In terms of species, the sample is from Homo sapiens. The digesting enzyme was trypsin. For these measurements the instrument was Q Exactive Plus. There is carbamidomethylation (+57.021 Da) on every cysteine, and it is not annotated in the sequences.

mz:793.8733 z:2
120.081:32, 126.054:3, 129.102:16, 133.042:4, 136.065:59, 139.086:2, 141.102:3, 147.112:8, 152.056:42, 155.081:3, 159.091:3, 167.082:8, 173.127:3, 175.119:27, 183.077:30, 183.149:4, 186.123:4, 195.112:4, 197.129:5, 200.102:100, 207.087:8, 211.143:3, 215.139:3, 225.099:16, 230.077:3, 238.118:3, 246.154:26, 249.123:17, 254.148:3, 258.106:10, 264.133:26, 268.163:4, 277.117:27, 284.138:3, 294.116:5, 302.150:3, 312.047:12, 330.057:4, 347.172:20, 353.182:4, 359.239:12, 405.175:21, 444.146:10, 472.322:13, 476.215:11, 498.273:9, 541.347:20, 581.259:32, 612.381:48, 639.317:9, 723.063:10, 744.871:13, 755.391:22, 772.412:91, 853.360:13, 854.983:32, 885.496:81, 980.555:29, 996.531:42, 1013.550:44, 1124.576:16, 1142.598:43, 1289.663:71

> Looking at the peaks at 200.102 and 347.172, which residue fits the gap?
The residue matching the gap of 147.070 is phenylalanine (F), residue mass 147.068.

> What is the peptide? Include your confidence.
AQFEQLCAS(ph)LLAR [0.99]

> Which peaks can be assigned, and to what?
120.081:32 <imm. F>, 126.054:3 <none>, 129.102:16 <none>, 133.042:4 <imm. C(cam)>, 136.065:59 <none>, 139.086:2 <none>, 141.102:3 <none>, 147.112:8 <none>, 152.056:42 <none>, 155.081:3 <none>, 159.091:3 <none>, 167.082:8 <none>, 173.127:3 <none>, 175.119:27 <y_1>, 183.077:30 <b_2-NH3>, 183.149:4 <none>, 186.123:4 <none>, 195.112:4 <none>, 197.129:5 <none>, 200.102:100 <b_2>, 207.087:8 <none>, 211.143:3 <none>, 215.139:3 <none>, 225.099:16 <none>, 230.077:3 <none>, 238.118:3 <none>, 246.154:26 <y_2>, 249.123:17 <internal-FE-CO>, 254.148:3 <none>, 258.106:10 <internal-EQ>, 264.133:26 <none>, 268.163:4 <none>, 277.117:27 <internal-FE>, 284.138:3 <none>, 294.116:5 <none>, 302.150:3 <none>, 312.047:12 <none>, 330.057:4 <none>, 347.172:20 <b_3>, 353.182:4 <none>, 359.239:12 <y_3>, 405.175:21 <internal-QFE>, 444.146:10 <none>, 472.322:13 <y_4>, 476.215:11 <b_4>, 498.273:9 <none>, 541.347:20 <y_5-H3PO4>, 581.259:32 <none>, 612.381:48 <y_6-H3PO4>, 639.317:9 <y_5>, 723.063:10 <none>, 744.871:13 <precursor-H3PO4 2+>, 755.391:22 <none>, 772.412:91 <y_7-H3PO4>, 853.360:13 <y_7-NH3>, 854.983:32 <none>, 885.496:81 <y_8-H3PO4>, 980.555:29 <none>, 996.531:42 <none>, 1013.550:44 <y_9-H3PO4>, 1124.576:16 <none>, 1142.598:43 <y_10-H3PO4>, 1289.663:71 <y_11-H3PO4>

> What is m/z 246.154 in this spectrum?
Peak m/z 246.154 -> y_2: the last 2 residues (AR), charge 1+.

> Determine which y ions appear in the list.
y1, y2, y3, y4 and y5.